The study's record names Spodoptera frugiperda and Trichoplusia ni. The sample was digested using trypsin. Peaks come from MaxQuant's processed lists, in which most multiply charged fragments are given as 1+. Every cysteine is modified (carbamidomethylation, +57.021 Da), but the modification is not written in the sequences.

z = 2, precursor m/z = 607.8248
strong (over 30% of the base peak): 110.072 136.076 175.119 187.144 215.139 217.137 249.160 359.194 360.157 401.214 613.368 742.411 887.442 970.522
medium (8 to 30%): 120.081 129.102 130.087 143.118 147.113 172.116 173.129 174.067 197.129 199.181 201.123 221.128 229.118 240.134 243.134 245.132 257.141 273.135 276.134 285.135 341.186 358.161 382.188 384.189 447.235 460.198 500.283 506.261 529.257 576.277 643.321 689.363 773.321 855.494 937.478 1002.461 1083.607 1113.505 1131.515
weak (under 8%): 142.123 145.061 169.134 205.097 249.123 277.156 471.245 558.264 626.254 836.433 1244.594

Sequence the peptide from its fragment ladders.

Since the precursor at m/z 607.8248 has charge 2+, its neutral mass is 1213.635 Da.

y ladder, starting at 19.018 for water plus a proton, read from the C-terminus:
y1 175.119: +156.101 = R
y3 401.214: +226.095 = possibly E + P (order not shown)
y4 500.283: +99.069 = V
y5 613.368: +113.085 = L/I
y6 742.411: +129.043 = E
y7 855.494: +113.083 = L/I
y8 970.522: +115.028 = D
y9 1083.607: +113.085 = L/I
The gap from the last y ion to the whole peptide (MH+) is 131.04, which corresponds to M

Series: b; read from: N-terminus; start: a proton (1.007):
b2 245.132: +244.125 = possibly F + P, or L/I + M (order not shown)
b3 360.157: +115.025 = D

From these steps alone: MLDLELV[226.095 Da]R. Mass does not tell L from I, so L stands for either.

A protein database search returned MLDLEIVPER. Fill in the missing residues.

Gap 226.095 -> PE (226.095)
The whole peptide comes to 1213.638 Da, against 1213.635 measured.

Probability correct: 99%
Fragment assignments: 217.137 is a2 | 970.522 is y8 | 613.368 is y5 | 742.411 is y6 | 401.214 is y3 | 360.157 is b3 | 175.119 is y1 | 855.494 is y7 | 245.132 is b2 | 384.189 is y3-17 | 500.283 is y4 | 358.161 is int DLE | 1083.607 is y9 | 471.245 is int LDLE